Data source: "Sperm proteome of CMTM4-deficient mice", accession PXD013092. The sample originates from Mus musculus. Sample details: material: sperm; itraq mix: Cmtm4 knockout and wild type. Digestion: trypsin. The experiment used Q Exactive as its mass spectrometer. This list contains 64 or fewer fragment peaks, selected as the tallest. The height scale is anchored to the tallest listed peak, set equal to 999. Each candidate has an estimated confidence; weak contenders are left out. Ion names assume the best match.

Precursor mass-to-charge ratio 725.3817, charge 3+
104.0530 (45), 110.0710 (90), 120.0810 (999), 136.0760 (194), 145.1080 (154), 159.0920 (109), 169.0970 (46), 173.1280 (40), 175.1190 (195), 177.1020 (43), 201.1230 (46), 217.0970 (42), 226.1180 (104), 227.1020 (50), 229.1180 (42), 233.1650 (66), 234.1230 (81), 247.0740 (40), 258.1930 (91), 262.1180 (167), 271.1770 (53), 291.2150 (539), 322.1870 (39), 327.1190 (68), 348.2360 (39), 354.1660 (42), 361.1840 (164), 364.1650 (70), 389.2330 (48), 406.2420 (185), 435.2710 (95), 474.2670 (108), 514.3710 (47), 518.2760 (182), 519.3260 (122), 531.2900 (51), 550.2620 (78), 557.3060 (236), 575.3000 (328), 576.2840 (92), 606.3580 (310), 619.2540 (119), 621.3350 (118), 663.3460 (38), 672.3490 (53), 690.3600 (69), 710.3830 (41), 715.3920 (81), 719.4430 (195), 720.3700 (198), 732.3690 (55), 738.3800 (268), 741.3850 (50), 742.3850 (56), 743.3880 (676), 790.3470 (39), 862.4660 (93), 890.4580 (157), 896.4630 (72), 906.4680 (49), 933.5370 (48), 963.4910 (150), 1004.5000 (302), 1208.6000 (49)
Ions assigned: 104.0530: M immonium; 120.0810: F immonium; 136.0760: Y immonium; 145.1080: intact tag; 169.0970: int PA; 173.1280: int IS-28; 201.1230: int IS; 226.1180: int PAG; 229.1180: int DI; 247.0740: int MD; 291.2150: y1; 361.1840: b2; 406.2420: y2; 474.2670: b3; 519.3260: y3; 557.3060: b4-18; 606.3580: y4; 619.2540: int PAGFMD; 710.3830: a5; 719.4430: y5; 720.3700: b5-18; 738.3800: b5; 906.4680: b7; 933.5370: y7; 963.4910: b8
Best candidate: [+144.1021]-TDITYPAGFMDVISIDK[+144.1021]
Posterior probability: 0.99
Alternative assignments: nothing close
Mods: an iTRAQ 4-plex tag on the N-terminus and an iTRAQ 4-plex tag on K17
Formula: C93[13C]6H156N20[15N]2O30S
Precursor mass error: +0.6 ppm
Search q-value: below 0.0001
Source protein: Small ribosomal subunit protein eS4 (Rps4x, P62702)
Taxon: Mus musculus
Residues whose order the peaks leave open: T1-D2, T4-Y5, P6-A7, F9-M10, D11-V12